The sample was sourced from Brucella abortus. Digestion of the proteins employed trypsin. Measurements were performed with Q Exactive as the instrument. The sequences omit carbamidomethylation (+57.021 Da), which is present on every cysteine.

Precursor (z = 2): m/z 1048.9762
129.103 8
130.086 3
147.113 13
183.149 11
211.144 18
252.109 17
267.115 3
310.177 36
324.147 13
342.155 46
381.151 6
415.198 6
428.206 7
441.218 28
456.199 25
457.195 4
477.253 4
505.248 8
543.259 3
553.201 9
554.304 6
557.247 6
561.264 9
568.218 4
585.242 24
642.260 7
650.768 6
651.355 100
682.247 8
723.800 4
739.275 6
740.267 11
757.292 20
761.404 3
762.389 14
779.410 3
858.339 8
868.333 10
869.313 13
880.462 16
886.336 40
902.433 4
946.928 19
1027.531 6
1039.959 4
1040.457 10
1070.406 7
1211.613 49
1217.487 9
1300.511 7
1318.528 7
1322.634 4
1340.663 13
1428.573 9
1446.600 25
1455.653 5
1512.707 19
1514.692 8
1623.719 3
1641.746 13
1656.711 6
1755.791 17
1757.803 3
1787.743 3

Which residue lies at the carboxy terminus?
Residue: lysine (K).

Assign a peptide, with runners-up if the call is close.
{"FGHNEGDEPSFTQPLMYK": 0.99}

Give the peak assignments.
129.103 → y1-H2O
130.086 → y1-NH3
147.113 → y1
183.149 → PL-CO internal
211.144 → PL internal
252.109 → HN internal
310.177 → y2
324.147 → b3-H2O
342.155 → b3
381.151 → HNE internal
428.206 → a4
441.218 → y3
456.199 → b4
505.248 → PLMY internal
554.304 → y4
557.247 → a5
561.264 → PSFTQ internal
568.218 → b5-NH3
585.242 → b5
642.260 → b6
650.768 → b12-H2O 2+
651.355 → y5
723.800 → b13 2+
739.275 → b7-H2O
740.267 → b7-NH3
757.292 → b7
762.389 → y6-NH3
779.410 → y6
858.339 → a8
868.333 → b8-H2O
869.313 → b8-NH3
880.462 → y7
886.336 → b8
946.928 → y16 2+
1027.531 → y8
1039.959 → parent-H2O 2+
1040.457 → parent-NH3 2+
1070.406 → b10
1211.613 → y10
1217.487 → b11
1300.511 → b12-H2O
1318.528 → b12
1322.634 → y11-H2O
1340.663 → y11
1428.573 → b13-H2O
1446.600 → b13
1512.707 → y13
1623.719 → y14-H2O
1641.746 → y14
1656.711 → b15
1755.791 → y15